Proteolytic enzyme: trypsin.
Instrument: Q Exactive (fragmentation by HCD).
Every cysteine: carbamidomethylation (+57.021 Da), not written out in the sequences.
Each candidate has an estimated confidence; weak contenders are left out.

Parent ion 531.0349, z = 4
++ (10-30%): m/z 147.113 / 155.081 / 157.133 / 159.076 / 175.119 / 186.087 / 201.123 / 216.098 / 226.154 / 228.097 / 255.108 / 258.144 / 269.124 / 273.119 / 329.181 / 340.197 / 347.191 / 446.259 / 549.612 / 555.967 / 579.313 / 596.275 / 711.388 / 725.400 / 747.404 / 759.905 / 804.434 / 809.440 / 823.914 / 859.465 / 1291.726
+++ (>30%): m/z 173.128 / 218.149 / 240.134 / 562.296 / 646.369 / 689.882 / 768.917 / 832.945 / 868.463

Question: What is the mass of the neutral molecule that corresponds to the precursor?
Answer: The neutral mass is 2120.110 Da, from (m/z − 1.00728) × 4.

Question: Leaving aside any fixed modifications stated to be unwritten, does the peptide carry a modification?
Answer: Negative.

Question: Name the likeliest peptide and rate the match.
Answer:
1) GAGSIAGASASPKEKYSLVEAK, probability 99%

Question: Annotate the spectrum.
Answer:
y1: 147.113
int. AS: 159.076
b3: 186.087
y2-17: 201.123
int. AGS: 216.098
y2: 218.149
int. PK: 226.154
int. KE-18: 240.134
b4-18: 255.108
int. KE: 258.144
b4: 273.119
y3-18: 329.181
y3: 347.191
y4: 446.259
y17^3+: 579.313
y12^2+: 689.882
y13^2+: 725.400
y14-18^2+: 759.905
y14^2+: 768.917
y15^2+: 804.434
y7: 809.440
y16^2+: 832.945
y17-18^2+: 859.465
y17^2+: 868.463
y11: 1291.726

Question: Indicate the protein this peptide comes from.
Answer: Desmoplakin (DSP, P15924), residues 2014 to 2035.

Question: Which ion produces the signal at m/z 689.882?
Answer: m/z 689.882 is assigned as y12^2+, that is, the last 12 residues (SPKEKYSLVEAK), charge 2+.

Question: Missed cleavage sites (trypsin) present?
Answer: 2, C-terminal to K13 and K15.

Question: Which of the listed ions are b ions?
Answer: b3 and b4.